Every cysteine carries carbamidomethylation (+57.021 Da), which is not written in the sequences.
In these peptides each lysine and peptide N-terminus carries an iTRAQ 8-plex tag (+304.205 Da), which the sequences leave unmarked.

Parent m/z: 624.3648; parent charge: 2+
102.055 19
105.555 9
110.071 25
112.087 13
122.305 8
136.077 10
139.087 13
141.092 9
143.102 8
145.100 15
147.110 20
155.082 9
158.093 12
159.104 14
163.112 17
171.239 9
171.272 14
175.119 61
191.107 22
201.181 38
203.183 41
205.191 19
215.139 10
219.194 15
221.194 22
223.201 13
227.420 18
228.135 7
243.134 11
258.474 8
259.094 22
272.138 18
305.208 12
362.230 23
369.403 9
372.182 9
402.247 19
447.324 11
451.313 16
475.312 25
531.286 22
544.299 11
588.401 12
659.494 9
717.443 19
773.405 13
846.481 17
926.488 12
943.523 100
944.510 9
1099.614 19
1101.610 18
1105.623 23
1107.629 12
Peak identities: 175.119: y1, 402.247: y3, 531.286: y4, 773.405: y6, 362.230: b1, 475.312: b2, 588.401: b3, 717.443: b4, 846.481: b5, 158.093: y1-NH3, 272.138: y2-NH3, 447.324: a2, 102.055: imm(E), 112.087: imm(R-NH3)
ID: GLLEELNR
Est. probability: 98%
Molecular formula: C47[13C]7H94N15[15N]O17
Monoisotopic mass: 1246.7188 Da
Precursor mass error: -3.0 ppm
Bond coverage: 6 of 7
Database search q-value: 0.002
Precursor neutral mass: 1246.715 Da

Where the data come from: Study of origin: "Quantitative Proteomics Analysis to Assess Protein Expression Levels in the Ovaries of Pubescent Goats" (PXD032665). Material from Capra hircus was analysed. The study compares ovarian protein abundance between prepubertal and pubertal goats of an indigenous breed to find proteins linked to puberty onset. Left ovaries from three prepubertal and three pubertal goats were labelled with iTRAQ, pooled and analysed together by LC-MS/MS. Recorded for this sample: strain: Anhui white goat; material: ovary; itraq mix: prepubertal and pubertal ovaries. Proteolysis: trypsin. Data acquired on Q Exactive HF.